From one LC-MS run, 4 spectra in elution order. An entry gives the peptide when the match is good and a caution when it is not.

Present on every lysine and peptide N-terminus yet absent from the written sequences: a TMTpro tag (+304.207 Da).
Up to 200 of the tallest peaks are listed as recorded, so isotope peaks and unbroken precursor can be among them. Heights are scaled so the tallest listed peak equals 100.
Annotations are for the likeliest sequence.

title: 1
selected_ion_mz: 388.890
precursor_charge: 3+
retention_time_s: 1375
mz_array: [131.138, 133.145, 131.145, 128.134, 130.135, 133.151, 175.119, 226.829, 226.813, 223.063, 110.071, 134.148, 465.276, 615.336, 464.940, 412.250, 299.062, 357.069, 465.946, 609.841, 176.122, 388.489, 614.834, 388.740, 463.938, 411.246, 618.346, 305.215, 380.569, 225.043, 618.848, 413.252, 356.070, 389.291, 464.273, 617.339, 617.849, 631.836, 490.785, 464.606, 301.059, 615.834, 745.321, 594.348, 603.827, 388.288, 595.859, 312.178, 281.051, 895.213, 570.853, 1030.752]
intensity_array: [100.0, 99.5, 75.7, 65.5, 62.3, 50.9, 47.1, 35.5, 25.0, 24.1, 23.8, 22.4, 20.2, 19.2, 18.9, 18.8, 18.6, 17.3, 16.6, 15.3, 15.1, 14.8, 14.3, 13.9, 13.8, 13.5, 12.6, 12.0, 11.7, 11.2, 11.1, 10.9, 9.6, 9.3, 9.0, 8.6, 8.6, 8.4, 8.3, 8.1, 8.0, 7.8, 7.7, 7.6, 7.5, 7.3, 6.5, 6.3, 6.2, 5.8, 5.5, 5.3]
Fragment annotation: none made
Potential peptides: unknown

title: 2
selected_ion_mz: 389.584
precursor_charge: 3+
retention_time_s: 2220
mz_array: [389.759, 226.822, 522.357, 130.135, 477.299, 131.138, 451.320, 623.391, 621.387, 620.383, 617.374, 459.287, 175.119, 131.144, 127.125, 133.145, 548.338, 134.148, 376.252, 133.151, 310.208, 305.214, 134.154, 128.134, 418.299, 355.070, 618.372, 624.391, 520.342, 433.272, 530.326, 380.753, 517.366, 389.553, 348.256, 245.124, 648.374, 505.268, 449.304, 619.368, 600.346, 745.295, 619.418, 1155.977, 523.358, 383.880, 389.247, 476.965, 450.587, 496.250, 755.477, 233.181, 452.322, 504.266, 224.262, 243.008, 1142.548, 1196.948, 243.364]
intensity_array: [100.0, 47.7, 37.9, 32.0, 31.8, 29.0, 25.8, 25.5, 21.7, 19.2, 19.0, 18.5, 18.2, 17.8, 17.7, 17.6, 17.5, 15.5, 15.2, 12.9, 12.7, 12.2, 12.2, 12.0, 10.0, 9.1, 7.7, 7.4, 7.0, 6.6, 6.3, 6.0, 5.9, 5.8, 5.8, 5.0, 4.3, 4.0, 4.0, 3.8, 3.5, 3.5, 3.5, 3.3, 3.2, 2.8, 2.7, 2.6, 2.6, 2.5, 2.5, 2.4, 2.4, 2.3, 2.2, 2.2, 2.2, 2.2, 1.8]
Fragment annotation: none made
Potential peptides: not identified

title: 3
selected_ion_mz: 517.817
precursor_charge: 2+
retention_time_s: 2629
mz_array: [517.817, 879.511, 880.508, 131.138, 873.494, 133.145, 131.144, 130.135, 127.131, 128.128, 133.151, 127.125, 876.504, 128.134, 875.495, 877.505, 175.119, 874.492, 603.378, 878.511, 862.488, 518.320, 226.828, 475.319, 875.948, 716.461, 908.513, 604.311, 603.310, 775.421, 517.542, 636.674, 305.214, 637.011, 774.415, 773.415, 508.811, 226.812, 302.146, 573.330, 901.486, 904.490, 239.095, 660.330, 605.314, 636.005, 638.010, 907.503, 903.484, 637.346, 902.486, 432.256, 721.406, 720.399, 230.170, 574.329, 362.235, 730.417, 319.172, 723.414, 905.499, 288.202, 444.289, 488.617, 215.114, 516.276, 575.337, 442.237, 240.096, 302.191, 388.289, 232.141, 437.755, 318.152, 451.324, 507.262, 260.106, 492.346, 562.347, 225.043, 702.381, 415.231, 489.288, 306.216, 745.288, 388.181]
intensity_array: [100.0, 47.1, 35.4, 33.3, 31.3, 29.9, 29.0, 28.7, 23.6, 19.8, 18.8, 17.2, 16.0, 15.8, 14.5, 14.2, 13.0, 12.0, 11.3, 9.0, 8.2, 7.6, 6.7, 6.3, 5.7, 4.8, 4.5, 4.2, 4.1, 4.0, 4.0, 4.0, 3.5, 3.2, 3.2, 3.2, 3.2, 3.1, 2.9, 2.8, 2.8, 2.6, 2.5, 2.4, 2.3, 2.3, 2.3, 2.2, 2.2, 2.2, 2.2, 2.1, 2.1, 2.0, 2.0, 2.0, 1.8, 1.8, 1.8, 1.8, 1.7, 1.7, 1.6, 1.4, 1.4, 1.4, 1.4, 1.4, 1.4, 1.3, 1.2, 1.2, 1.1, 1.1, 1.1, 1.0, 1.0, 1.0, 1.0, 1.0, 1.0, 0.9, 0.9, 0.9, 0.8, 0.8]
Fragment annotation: 127.125 reporter ion, 127.131 reporter ion, 128.128 reporter ion, 128.134 reporter ion, 130.135 reporter ion, 131.138 reporter ion, 131.144 reporter ion, 133.145 reporter ion, 133.151 reporter ion, 175.119 y1, 215.114 y2-17, 232.141 y2, 302.146 y3-17, 305.214 tag ion, 306.216 tag ion isotope, 319.172 y3, 362.235 b1, 415.231 y4-17, 432.256 y4, 475.319 b2, 508.811 prec-18^2+, 517.817 prec^2+, 518.320 prec^2+ isotope, 603.378 b3, 716.461 b4
Potential peptides:
1. GIQISGR, good
Modifications: only the fixed ones
Elemental formula: C38[13C]7H80N12[15N]2O13
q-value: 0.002
Source protein: Cell wall surface anchor family protein (Bd2734, Q6MJN8)
Position in protein: 29-35
Organism: Bdellovibrio bacteriovorus

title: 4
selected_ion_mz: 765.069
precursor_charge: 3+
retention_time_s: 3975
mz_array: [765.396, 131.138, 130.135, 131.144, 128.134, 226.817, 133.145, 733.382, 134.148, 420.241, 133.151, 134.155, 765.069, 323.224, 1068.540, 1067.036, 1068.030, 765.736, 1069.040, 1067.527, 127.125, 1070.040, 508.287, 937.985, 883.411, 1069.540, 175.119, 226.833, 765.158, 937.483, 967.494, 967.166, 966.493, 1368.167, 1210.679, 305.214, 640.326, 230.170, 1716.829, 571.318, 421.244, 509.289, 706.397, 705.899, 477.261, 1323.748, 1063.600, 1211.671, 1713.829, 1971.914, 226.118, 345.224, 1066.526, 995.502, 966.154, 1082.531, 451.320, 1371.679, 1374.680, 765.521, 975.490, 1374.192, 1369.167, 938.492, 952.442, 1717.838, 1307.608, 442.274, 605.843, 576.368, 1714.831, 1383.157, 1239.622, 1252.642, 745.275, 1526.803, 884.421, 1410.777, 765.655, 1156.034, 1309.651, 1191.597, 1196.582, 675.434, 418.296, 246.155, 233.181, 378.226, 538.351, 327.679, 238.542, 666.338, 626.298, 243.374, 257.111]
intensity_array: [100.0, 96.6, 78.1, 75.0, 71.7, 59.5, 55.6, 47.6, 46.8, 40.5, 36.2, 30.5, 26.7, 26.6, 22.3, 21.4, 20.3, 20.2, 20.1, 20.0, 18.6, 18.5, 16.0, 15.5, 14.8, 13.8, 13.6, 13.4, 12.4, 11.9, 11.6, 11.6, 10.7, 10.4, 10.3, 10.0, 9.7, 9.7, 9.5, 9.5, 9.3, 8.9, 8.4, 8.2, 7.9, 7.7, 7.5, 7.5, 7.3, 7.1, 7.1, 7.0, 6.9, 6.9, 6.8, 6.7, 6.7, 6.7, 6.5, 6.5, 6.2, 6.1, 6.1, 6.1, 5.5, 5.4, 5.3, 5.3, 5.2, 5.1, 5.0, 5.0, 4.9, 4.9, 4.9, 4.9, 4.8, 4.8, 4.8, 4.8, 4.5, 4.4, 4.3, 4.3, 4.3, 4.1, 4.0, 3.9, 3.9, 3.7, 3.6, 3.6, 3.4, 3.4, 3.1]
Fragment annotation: 127.125 reporter ion, 128.134 reporter ion, 130.135 reporter ion, 131.138 reporter ion, 131.144 reporter ion, 133.145 reporter ion, 133.151 reporter ion, 134.148 reporter ion, 134.155 reporter ion, 175.119 y1, 305.214 tag ion, 765.069 prec^3+, 937.985 y17^2+, 938.492 y17^2+ isotope, 967.494 a7, 995.502 b7, 1526.803 y13
Potential peptides:
1. NAYGGPMPEIAEVETVRR, speculative

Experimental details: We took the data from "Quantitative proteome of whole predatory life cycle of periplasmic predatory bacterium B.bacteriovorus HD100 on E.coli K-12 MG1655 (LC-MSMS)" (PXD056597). Taxonomy: Bdellovibrio bacteriovorus HD100. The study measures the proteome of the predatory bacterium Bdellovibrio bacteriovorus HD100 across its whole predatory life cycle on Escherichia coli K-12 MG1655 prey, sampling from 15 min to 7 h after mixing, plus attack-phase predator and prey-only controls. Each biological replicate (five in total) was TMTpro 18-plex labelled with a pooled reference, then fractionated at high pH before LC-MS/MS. Digestion of the proteins employed trypsin. What were the spectra measured on? Orbitrap Fusion Lumos.